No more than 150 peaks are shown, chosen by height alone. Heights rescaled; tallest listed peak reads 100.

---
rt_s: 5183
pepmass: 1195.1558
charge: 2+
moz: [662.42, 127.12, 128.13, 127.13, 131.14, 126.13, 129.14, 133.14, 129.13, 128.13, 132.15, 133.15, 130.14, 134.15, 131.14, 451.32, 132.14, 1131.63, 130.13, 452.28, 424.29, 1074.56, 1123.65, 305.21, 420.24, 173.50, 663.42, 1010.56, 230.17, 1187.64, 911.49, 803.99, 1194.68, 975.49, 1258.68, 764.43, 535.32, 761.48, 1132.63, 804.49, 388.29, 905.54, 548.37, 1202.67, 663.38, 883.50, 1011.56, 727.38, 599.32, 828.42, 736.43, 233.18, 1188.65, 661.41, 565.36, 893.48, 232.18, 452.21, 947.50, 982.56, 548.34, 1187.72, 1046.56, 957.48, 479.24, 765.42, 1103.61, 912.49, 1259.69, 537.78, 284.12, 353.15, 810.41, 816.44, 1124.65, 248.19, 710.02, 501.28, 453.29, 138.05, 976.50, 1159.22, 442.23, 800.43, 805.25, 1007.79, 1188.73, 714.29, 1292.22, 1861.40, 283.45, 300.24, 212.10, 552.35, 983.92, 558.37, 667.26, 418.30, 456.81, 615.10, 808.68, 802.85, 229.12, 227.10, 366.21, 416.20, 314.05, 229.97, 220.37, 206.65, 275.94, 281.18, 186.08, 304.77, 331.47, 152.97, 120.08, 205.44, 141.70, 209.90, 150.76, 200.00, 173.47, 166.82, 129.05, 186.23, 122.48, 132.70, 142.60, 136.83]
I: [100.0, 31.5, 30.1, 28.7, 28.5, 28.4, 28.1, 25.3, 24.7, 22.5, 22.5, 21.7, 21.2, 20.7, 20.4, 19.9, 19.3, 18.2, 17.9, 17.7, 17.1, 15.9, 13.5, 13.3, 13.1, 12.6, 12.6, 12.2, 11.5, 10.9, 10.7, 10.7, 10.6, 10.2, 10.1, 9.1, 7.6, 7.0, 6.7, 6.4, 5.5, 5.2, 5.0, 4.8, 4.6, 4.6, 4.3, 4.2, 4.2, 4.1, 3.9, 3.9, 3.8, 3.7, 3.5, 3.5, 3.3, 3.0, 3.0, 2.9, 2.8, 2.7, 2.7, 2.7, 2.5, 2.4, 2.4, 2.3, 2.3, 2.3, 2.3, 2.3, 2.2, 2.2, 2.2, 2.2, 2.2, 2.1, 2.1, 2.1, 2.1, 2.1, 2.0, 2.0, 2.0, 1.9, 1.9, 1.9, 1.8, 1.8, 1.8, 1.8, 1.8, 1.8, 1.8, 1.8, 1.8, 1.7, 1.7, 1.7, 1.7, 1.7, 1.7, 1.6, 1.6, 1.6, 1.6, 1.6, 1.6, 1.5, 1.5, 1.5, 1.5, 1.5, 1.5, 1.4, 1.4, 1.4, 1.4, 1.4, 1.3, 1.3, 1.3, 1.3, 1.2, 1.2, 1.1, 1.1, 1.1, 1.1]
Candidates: {"[TMTpro]-FM[Oxidation]QTFVLAPEGSVPNK[TMTpro]": "99%"}
Precursor mass error: -1.6 ppm | Organism: Rattus norvegicus | Order taken from the database: P9-E10, G11-S12
Ion assignments:
120.08: immonium F
126.13: reporter
127.12: reporter
127.13: reporter
128.13: reporter
128.13: reporter
129.13: reporter
129.14: reporter
130.13: reporter
130.14: reporter
131.14: reporter
131.14: reporter
132.14: reporter
132.15: reporter
133.14: reporter
133.15: reporter
134.15: reporter
212.10: PN internal
227.10: PE internal
284.12: PEG internal
305.21: cleaved tag
424.29: a1
451.32: y1
452.28: b1
453.29: b1 isotope
535.32: b2-CH4SO
548.34: y2-NH3
565.36: y2
599.32: b2
662.42: y3
663.38: b3-CH4SO
663.42: y3 isotope
727.38: b3
761.48: y4
764.43: b4-CH4SO
765.42: b4-CH4SO isotope
800.43: a4
810.41: b4-H2O
828.42: b4
905.54: y6
911.49: b5-CH4SO
912.49: b5-CH4SO isotope
947.50: a5
957.48: b5-H2O
975.49: b5
976.50: b5 isotope
1010.56: b6-CH4SO
1011.56: b6-CH4SO isotope
1046.56: a6
1074.56: b6
1123.65: b7-CH4SO
1124.65: b7-CH4SO isotope
1131.63: y8
1132.63: y8 isotope
1187.64: b7
1188.65: b7 isotope
1194.68: b8-CH4SO
1202.67: y9
1258.68: b8
1259.69: b8 isotope

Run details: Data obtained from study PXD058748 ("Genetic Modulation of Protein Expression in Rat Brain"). The sample is from Rattus norvegicus. Experimental condition: material: whole brain. The enzyme used for digestion was trypsin. Tandem mass spectra were obtained on Orbitrap Fusion by means of HCD fragmentation.